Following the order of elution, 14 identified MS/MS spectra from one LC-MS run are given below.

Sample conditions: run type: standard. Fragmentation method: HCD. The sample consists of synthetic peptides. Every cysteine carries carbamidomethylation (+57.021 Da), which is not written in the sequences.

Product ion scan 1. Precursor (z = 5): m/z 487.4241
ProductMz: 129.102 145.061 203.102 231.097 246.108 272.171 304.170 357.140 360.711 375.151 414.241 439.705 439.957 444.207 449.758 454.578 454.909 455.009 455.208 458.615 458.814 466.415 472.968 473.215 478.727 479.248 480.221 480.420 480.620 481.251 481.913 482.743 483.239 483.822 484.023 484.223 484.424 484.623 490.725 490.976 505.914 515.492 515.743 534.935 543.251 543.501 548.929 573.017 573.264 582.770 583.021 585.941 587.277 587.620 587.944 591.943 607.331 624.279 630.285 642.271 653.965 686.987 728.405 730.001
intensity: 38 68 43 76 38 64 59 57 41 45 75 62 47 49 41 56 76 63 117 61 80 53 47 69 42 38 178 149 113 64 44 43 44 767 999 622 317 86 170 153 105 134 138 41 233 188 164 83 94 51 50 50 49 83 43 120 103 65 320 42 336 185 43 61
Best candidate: SGTEVADEEEEREHDLPTHPR 99%
Calculated mass: 2432.0840 Da; Precursor neutral mass: 2432.084 Da; Order not shown by the fragments: S1-G2, E10-D15, P17-H19, P20-R21
Ion assignments: 272.171: y2 | 607.331: y5 | 304.170: y5++ | 360.711: y6++ | 505.914: y12+++ | 548.929: y13+++ | 591.943: y14+++ | 630.285: y15+++ | 653.965: y16+++ | 686.987: y17+++ | 730.001: y18+++ | 458.615: y19^5 | 145.061: b2 | 246.108: b3 | 375.151: b4 | 357.140: b4-H2O | 642.271: b7-H2O | 483.822: parent-H2O^5 | 484.023: parent-NH3^5 | 203.102: int TE-CO | 231.097: int TE | 458.814: y19^5 isotope | 484.223: parent-NH3^5 isotope | 484.424: parent-NH3^5 2nd isotope | 484.623: parent-NH3^5 3rd isotope

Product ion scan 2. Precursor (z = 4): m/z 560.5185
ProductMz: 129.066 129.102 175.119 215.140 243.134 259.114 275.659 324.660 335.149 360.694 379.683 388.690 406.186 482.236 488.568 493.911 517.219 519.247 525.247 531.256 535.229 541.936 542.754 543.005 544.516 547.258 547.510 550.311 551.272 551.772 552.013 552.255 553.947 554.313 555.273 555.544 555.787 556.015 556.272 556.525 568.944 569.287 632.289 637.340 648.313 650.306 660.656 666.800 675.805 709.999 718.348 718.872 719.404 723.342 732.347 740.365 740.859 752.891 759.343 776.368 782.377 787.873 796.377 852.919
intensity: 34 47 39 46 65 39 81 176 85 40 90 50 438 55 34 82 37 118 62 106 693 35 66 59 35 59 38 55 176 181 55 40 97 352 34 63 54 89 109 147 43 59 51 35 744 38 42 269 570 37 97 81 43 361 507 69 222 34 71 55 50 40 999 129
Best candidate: ARPGPASTDSHEGSLQLEACR 99%
Calculated mass: 2238.0447 Da; Precursor neutral mass: 2238.045 Da; Order not shown by the fragments: R2-A6, T8-S10, H11-G13
Ion assignments: 175.119: y1 | 335.149: y2 | 406.186: y3 | 535.229: y4 | 648.313: y5 | 324.660: y5++ | 776.368: y6 | 388.690: y6++ | 650.306: y11++ | 723.342: y20+++ | 550.311: b6 | 275.659: b6++ | 637.340: b7 | 632.289: b13++ | 675.805: b14++ | 732.347: b15++ | 488.568: b15+++ | 796.377: b16++ | 531.256: b16+++ | 852.919: b17++ | 568.944: b17+++ | 517.219: y4-H2O | 259.114: y4-H2O++ | 759.343: y6-NH3 | 379.683: y6-H2O++ | 360.694: b8-H2O++ | 666.800: b14-H2O++ | 556.015: parent-H2O++++ | 215.140: int LE-CO | 243.134: int LE

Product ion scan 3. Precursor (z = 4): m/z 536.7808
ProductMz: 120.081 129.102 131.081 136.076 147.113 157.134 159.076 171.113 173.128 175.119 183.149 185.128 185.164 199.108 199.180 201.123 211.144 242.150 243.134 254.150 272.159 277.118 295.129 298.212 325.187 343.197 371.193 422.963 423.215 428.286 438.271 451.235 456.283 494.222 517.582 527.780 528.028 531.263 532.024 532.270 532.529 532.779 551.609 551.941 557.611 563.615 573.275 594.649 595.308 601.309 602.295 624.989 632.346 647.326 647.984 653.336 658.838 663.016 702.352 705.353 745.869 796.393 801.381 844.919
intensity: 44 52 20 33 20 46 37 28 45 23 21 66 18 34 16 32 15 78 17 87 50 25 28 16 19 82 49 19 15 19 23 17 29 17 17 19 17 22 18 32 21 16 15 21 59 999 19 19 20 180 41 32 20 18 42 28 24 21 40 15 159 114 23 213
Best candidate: ASLALPTSSLSRTASQSSSHR 99%
Calculated mass: 2143.0982 Da; Precursor neutral mass: 2143.094 Da; Order not shown by the fragments: A1-S2, S11-Q16, S17-H20
Ion assignments: 175.119: y1 | 573.275: y5 | 602.295: y11++ | 658.838: y12++ | 702.352: y13++ | 745.869: y14++ | 796.393: y15++ | 531.263: y15+++ | 844.919: y16++ | 563.615: y16+++ | 601.309: y17+++ | 624.989: y18+++ | 159.076: b2 | 272.159: b3 | 343.197: b4 | 456.283: b5 | 254.150: b3-H2O | 325.187: b4-H2O | 438.271: b5-H2O | 131.081: a2 | 428.286: a5 | 532.529: parent-NH3++++ | 157.134: int LA-CO | 171.113: int PT-CO | 173.128: int SL-CO | 183.149: int LP-CO | 185.128: int LA | 199.108: int PT | 201.123: int SL | 211.144: int LP | 298.212: int LAL | 532.779: parent-NH3++++ isotope

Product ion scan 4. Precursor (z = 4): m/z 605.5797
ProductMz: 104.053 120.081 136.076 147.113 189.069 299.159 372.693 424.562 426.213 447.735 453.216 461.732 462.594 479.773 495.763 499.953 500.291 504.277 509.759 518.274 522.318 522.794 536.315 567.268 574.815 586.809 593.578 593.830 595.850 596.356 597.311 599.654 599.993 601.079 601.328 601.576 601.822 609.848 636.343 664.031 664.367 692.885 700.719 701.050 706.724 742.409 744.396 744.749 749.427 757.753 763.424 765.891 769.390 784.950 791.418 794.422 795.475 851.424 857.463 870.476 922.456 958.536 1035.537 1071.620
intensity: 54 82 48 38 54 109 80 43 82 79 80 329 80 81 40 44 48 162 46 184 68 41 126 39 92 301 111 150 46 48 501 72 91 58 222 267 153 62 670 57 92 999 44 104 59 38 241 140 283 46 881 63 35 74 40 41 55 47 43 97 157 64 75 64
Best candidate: MGIQHLGNALLVCEQPRELLK 99%
Calculated mass: 2418.2876 Da; Precursor neutral mass: 2418.290 Da; Order not shown by the fragments: G7-N8, C13-L20
Ion assignments: 147.113: y1 | 586.809: y9++ | 636.343: y10++ | 424.562: y10+++ | 692.885: y11++ | 749.427: y12++ | 499.953: y12+++ | 784.950: y13++ | 870.476: y15++ | 664.031: y17+++ | 706.724: y18+++ | 763.424: y20+++ | 189.069: b2 | 567.268: b5 | 851.424: b8 | 426.213: b8++ | 922.456: b9 | 461.732: b9++ | 1035.537: b10 | 518.274: b10++ | 574.815: b11++ | 453.216: b9-NH3++ | 509.759: b10-NH3++ | 601.079: parent-H2O++++ | 601.328: parent-NH3++++ | 104.053: immonium M | 500.291: y12+++ isotope | 601.576: parent-NH3++++ isotope | 601.822: parent-NH3++++ 2nd isotope | 664.367: y17+++ isotope

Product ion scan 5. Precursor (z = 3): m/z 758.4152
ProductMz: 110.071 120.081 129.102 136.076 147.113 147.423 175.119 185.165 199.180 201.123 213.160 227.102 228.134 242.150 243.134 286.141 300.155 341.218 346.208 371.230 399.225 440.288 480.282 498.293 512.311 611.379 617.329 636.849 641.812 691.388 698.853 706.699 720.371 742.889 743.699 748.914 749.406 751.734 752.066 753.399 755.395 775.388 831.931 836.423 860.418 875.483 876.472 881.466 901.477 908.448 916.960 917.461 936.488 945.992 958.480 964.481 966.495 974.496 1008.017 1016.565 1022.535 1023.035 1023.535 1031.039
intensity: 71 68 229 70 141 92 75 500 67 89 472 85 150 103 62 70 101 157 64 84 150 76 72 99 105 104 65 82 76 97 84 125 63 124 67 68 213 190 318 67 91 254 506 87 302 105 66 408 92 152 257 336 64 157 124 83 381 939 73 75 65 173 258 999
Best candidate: VLLGEVISDTNEKTSLDIAQK 90%
Calculated mass: 2272.2162 Da; Precursor neutral mass: 2272.224 Da; Order not shown by the fragments: V1-L2, S8-K13, T14-I18, A19-Q20
Ion assignments: 147.113: y1 | 346.208: y3 | 875.483: y8 | 775.388: y14++ | 831.931: y15++ | 881.466: y16++ | 945.992: y17++ | 974.496: y18++ | 1031.039: y19++ | 213.160: b2 | 512.311: b5 | 611.379: b6 | 129.102: y1-H2O | 1022.535: y19-NH3++ | 185.165: a2 | 201.123: int IS | 286.141: int GEV | 300.155: int LGE | 399.225: int LGEV

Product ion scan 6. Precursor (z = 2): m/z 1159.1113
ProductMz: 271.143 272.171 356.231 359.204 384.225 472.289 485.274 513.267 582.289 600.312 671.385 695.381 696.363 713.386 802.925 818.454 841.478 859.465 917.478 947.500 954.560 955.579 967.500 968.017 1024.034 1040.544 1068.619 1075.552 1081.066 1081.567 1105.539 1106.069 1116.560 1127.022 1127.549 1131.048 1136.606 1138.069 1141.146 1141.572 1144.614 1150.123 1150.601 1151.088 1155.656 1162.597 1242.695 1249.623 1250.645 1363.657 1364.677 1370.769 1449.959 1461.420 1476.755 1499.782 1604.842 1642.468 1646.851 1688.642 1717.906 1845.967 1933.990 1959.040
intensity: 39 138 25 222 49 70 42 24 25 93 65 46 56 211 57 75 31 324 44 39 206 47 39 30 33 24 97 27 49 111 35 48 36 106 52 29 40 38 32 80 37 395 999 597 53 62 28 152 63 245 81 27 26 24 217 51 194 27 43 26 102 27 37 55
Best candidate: GVNLTDIKLNSSQEFAQLSPR 99%
Calculated mass: 2316.2074 Da; Precursor neutral mass: 2316.208 Da; Order not shown by the fragments: G1-V2, P20-R21
Ion assignments: 272.171: y2 | 359.204: y3 | 472.289: y4 | 671.385: y6 | 818.454: y7 | 947.500: y8 | 1075.552: y9 | 1162.597: y10 | 1249.623: y11 | 1363.657: y12 | 1476.755: y13 | 1604.842: y14 | 802.925: y14++ | 859.465: y15++ | 1933.990: y17 | 967.500: y17++ | 1024.034: y18++ | 1081.066: y19++ | 271.143: b3 | 384.225: b4 | 485.274: b5 | 713.386: b7 | 841.478: b8 | 954.560: b9 | 1068.619: b10 | 1155.656: b11 | 1499.782: b14 | 1646.851: b15 | 1717.906: b16 | 1845.967: b17 | 1959.040: b18 | 582.289: b6-H2O | 695.381: b7-H2O | 696.363: b7-NH3 | 356.231: a4 | 1150.123: parent-H2O++ | 1150.601: parent-NH3++ | 1081.567: y19++ isotope

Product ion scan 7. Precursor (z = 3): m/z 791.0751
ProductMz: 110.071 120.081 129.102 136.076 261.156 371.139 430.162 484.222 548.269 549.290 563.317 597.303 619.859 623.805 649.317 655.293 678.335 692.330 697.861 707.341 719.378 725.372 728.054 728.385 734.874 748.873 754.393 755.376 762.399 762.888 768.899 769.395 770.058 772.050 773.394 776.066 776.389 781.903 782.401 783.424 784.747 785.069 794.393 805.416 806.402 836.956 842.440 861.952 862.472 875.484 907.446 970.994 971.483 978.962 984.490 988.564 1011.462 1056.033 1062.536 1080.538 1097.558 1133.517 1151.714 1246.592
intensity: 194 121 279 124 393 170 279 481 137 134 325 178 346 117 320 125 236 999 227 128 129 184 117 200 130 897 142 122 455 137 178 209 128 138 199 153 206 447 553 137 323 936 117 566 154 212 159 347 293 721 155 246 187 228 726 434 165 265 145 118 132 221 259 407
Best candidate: YLDREETPELHLLLTATDGGK 90%
Calculated mass: 2370.2067 Da; Precursor neutral mass: 2370.203 Da; Order not shown by the fragments: Y1-E6, T7-E9, A16-D18, G19-K21
Ion assignments: 261.156: y3 | 548.269: y6 | 649.317: y7 | 762.399: y8 | 875.484: y9 | 988.564: y10 | 563.317: y11++ | 619.859: y12++ | 783.424: y15++ | 1133.517: b9 | 1246.592: b10 | 623.805: b10++ | 692.330: b11++ | 748.873: b12++ | 805.416: b13++ | 861.952: b14++ | 1056.033: b18++ | 129.102: y1-H2O | 785.069: parent-H2O+++ | 110.071: immonium H | 136.076: immonium Y

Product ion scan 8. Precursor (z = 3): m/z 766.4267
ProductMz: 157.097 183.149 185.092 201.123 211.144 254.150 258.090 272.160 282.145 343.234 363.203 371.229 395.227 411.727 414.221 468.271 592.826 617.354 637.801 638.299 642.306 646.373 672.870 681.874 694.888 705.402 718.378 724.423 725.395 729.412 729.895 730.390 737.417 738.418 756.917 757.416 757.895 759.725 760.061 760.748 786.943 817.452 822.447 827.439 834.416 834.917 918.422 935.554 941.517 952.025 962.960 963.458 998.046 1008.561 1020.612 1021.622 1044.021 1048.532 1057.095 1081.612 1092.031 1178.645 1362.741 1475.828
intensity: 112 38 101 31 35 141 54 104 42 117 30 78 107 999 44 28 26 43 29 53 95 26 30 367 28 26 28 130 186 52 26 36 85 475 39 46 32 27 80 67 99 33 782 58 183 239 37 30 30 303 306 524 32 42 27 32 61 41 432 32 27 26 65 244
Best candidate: SPPLPPRVFLEELPPATPSPR 90%
Calculated mass: 2296.2580 Da; Precursor neutral mass: 2296.258 Da; Order not shown by the fragments: P5-E11, P15-R21
Ion assignments: 725.395: y7 | 363.203: y7++ | 822.447: y8 | 411.727: y8++ | 468.271: y9++ | 952.025: y17++ | 1008.561: y18++ | 1057.095: y19++ | 737.417: y20+++ | 185.092: b2 | 282.145: b3 | 395.227: b4 | 617.354: b11++ | 1362.741: b12 | 681.874: b12++ | 1475.828: b13 | 738.418: b13++ | 786.943: b14++ | 718.378: y13-H2O++ | 672.870: b12-H2O++ | 729.412: b13-H2O++ | 157.097: a2 | 254.150: a3 | 760.748: parent-NH3+++ | 183.149: int PL-CO | 211.144: int PL

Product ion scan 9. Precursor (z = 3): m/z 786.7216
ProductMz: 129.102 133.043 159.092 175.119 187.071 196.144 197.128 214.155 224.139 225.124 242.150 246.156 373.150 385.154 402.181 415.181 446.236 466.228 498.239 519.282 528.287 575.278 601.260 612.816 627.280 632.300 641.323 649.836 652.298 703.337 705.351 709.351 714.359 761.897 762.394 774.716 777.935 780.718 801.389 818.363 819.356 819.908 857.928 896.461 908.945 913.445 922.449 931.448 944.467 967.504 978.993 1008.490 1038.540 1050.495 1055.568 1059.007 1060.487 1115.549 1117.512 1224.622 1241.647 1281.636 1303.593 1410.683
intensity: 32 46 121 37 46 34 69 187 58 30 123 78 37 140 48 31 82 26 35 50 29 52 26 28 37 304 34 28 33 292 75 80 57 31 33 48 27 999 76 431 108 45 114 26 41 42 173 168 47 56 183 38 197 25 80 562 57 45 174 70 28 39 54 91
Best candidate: QLCLELRAAWGELDAGEAEAR 99%
Calculated mass: 2357.1434 Da; Precursor neutral mass: 2357.143 Da; Order not shown by the fragments: R7-A9, A18-E19
Ion assignments: 175.119: y1 | 246.156: y2 | 446.236: y4 | 575.278: y5 | 632.300: y6 | 703.337: y7 | 818.363: y8 | 931.448: y9 | 466.228: y9++ | 1060.487: y10 | 1117.512: y11 | 1303.593: y12 | 652.298: y12++ | 801.389: y15++ | 857.928: y16++ | 922.449: y17++ | 978.993: y18++ | 1059.007: y19++ | 1115.549: y20++ | 242.150: b2 | 402.181: b3 | 1055.568: b9 | 528.287: b9++ | 1241.647: b10 | 649.836: b11++ | 714.359: b12++ | 913.445: y9-H2O | 1050.495: y19-NH3++ | 224.139: b2-H2O | 225.124: b2-NH3 | 385.154: b3-NH3 | 498.239: b4-NH3 | 627.280: b5-NH3 | 896.461: b7-NH3 | 967.504: b8-NH3 | 1038.540: b9-NH3 | 519.282: b9-H2O++ | 1224.622: b10-NH3 | 612.816: b10-NH3++ | 1281.636: b11-NH3 | 641.323: b11-NH3++ | 1410.683: b12-NH3 | 705.351: b12-H2O++ | 761.897: b13-H2O++ | 762.394: b13-NH3++ | 819.908: b14-NH3++ | 214.155: a2 | 780.718: parent-H2O+++ | 187.071: int GE | 373.150: int WGE | 415.181: int GELD | 133.043: immonium C(cam) | 159.092: immonium W

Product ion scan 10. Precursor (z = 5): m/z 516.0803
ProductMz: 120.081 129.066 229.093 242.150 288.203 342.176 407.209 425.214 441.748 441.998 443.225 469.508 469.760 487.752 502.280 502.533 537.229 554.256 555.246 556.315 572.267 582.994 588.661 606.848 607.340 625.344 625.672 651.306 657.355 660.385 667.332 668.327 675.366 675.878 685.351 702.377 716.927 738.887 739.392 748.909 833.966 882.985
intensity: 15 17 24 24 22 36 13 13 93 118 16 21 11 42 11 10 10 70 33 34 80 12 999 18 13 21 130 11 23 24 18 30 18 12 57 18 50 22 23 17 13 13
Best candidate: NNLTELQPGLFHHLRFLEELR 99%
Calculated mass: 2575.3659 Da; Precursor neutral mass: 2575.365 Da; Order not shown by the fragments: G9-L10, F11-H12, H13-E19, L20-R21
Ion assignments: 288.203: y2 | 606.848: y9++ | 748.909: y11++ | 833.966: y13++ | 556.315: y13+++ | 588.661: y14+++ | 229.093: b2 | 342.176: b3 | 443.225: b4 | 572.267: b5 | 685.351: b6 | 425.214: b4-H2O | 554.256: b5-H2O | 555.246: b5-NH3 | 668.327: b6-NH3 | 657.355: a6 | 242.150: int LQ | 120.081: immonium F

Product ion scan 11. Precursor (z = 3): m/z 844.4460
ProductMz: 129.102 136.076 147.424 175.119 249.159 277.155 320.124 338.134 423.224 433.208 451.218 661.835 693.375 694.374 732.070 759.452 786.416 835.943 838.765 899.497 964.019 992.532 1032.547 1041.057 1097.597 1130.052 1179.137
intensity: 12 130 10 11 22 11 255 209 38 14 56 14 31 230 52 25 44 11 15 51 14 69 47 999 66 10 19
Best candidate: SSYLPGELLWGHRFEPVLFQR 99%
Calculated mass: 2530.3121 Da; Precursor neutral mass: 2530.316 Da; Order not shown by the fragments: G11-E15, P16-Q20
Ion assignments: 175.119: y1 | 759.452: y6 | 693.375: y11++ | 786.416: y12++ | 899.497: y14++ | 964.019: y15++ | 992.532: y16++ | 1041.057: y17++ | 1097.597: y18++ | 732.070: y18+++ | 1179.137: y19++ | 338.134: b3 | 451.218: b4 | 320.124: b3-H2O | 433.208: b4-H2O | 661.835: b12-H2O++ | 1032.547: b18-H2O++ | 423.224: a4 | 838.765: parent-NH3+++ | 249.159: int YL-CO | 277.155: int YL | 136.076: immonium Y

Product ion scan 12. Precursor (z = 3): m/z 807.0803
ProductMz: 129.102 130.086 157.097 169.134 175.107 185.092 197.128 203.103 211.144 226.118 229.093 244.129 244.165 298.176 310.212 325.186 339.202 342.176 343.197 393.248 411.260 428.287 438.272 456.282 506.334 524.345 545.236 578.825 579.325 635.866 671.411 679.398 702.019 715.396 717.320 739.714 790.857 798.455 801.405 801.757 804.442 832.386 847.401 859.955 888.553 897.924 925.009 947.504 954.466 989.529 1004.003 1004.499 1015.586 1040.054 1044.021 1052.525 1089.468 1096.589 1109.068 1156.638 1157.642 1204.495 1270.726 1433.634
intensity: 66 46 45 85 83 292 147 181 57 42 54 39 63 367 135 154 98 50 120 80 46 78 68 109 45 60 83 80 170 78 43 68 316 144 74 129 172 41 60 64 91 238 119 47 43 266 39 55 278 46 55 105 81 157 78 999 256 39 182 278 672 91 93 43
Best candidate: TTLPVLTLFTKDPCPLCDEAK 99%
Calculated mass: 2418.2175 Da; Precursor neutral mass: 2418.219 Da; Order not shown by the fragments: T10-K11, P13-C14, P15-K21
Ion assignments: 832.386: y7 | 1089.468: y9 | 545.236: y9++ | 1204.495: y10 | 1433.634: y12 | 717.320: y12++ | 790.857: y13++ | 847.401: y14++ | 897.924: y15++ | 954.466: y16++ | 1004.003: y17++ | 1052.525: y18++ | 702.019: y18+++ | 1109.068: y19++ | 739.714: y19+++ | 203.103: b2 | 129.102: y1-H2O | 130.086: y1-NH3 | 1044.021: y18-NH3++ | 185.092: b2-H2O | 298.176: b3-H2O | 175.107: a2 | 801.405: parent-NH3+++ | 169.134: int PV-CO | 197.128: int PV | 211.144: int LP | 244.129: int KD | 310.212: int LPV | 411.260: int TLPV | 524.345: int PVLTL | 671.411: int PVLTLF | 1004.499: y17++ isotope

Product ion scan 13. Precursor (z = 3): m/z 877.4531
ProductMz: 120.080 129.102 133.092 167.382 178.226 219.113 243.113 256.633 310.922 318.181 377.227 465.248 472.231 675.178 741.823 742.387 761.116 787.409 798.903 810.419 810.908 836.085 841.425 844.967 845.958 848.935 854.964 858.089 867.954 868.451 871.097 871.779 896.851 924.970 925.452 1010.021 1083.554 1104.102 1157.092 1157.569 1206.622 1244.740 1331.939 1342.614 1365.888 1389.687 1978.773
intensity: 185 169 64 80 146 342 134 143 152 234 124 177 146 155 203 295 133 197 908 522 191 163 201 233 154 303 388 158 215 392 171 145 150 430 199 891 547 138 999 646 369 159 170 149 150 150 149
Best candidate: FAVFFGLTQPKYQYVLNEFYR 90%
Calculated mass: 2629.3369 Da; Precursor neutral mass: 2629.337 Da; Order not shown by the fragments: F1-A2, G6-L7, T8-Q9, P10-V15, L16-R21
Ion assignments: 841.425: y6 | 810.419: y12++ | 924.970: y14++ | 1010.021: y16++ | 1083.554: y17++ | 1157.092: y18++ | 1206.622: y19++ | 219.113: b2 | 318.181: b3 | 465.248: b4 | 871.779: parent-NH3+++ | 120.080: immonium F

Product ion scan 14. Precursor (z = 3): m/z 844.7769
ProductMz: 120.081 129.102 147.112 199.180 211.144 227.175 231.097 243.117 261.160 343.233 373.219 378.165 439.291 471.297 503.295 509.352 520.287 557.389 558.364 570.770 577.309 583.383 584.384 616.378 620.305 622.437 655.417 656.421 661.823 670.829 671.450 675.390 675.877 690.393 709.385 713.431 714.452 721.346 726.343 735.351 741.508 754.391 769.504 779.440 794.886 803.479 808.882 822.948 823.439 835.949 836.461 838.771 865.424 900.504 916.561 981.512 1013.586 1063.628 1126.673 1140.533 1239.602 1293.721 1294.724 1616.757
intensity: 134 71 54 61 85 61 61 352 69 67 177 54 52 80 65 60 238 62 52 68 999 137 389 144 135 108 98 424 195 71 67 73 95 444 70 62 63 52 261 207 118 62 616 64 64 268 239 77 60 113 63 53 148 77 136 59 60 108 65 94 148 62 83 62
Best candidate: EFTDRNYTLVTEFILLGFPTR 99%
Calculated mass: 2531.3060 Da; Precursor neutral mass: 2531.309 Da; Order not shown by the fragments: E1-T3, D4-L9, P19-R21
Ion assignments: 373.219: y3 | 520.287: y4 | 577.309: y5 | 690.393: y6 | 803.479: y7 | 916.561: y8 | 1063.628: y9 | 1293.721: y11 | 378.165: b3 | 1140.533: b9 | 570.770: b9++ | 1239.602: b10 | 620.305: b10++ | 670.829: b11++ | 735.351: b12++ | 1616.757: b13 | 808.882: b13++ | 865.424: b14++ | 661.823: b11-H2O++ | 726.343: b12-H2O++ | 838.771: parent-H2O+++ | 199.180: int IL-CO | 227.175: int IL | 231.097: int TE | 261.160: int FI | 120.081: immonium F | 1294.724: y11 isotope